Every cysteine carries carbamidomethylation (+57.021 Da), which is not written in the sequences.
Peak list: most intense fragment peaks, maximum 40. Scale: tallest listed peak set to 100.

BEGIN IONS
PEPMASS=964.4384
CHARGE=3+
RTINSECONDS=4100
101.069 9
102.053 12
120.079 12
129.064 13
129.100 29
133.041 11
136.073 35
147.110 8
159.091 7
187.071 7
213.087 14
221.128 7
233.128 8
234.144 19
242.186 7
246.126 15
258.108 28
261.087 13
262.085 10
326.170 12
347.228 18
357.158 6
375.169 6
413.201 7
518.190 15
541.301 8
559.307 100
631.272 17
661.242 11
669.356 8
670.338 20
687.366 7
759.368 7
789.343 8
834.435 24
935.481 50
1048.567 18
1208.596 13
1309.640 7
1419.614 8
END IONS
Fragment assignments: [(147.11, "y1"), (234.14, "y2"), (347.23, "y3"), (559.31, "y5"), (687.37, "y6"), (834.44, "y7"), (935.48, "y8"), (1048.57, "y9"), (1208.60, "y10"), (1309.64, "y11"), (129.06, "b2"), (258.11, "b3"), (518.19, "b5"), (631.27, "b6"), (759.37, "b7"), (1419.61, "b13"), (541.30, "y5-H2O"), (669.36, "y6-H2O"), (670.34, "y6-NH3"), (101.07, "a2"), (187.07, "internal-GE"), (213.09, "internal-PD"), (242.19, "internal-LK"), (261.09, "internal-EM"), (262.09, "internal-TC"), (326.17, "internal-PDL"), (357.16, "internal-TCI-H2O"), (375.17, "internal-TCI"), (413.20, "internal-PDLS"), (661.24, "internal-PFN(+0.98)GED"), (102.05, "Imm-E"), (120.08, "Imm-F"), (136.07, "Imm-Y")]
Candidate: AGEMELKPFN(+0.98)GEDYTCITFQPDLSK
Estimated probability: 90%
Formula: C127H191N29O44S2 | Theoretical neutral mass: 2890.3041 Da | Error: -3.7 ppm | Explained intensity: 87% | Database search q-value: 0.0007 | Protein: DNA topoisomerase 2-alpha (TOP2A, P11388) | Residues: 201-225 | Taxon: Homo sapiens

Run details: The material is from Homo sapiens. Sample details: strain: HEK293T; material: nuclear extract pull-down; extract: mononucleosome pull-down, in-gel digest; bait: H2AK119ub1 mononucleosome and unmodified H2A mononucleosome mixed. Digestion enzyme: trypsin. Tandem mass spectra were obtained on Q Exactive by means of HCD fragmentation.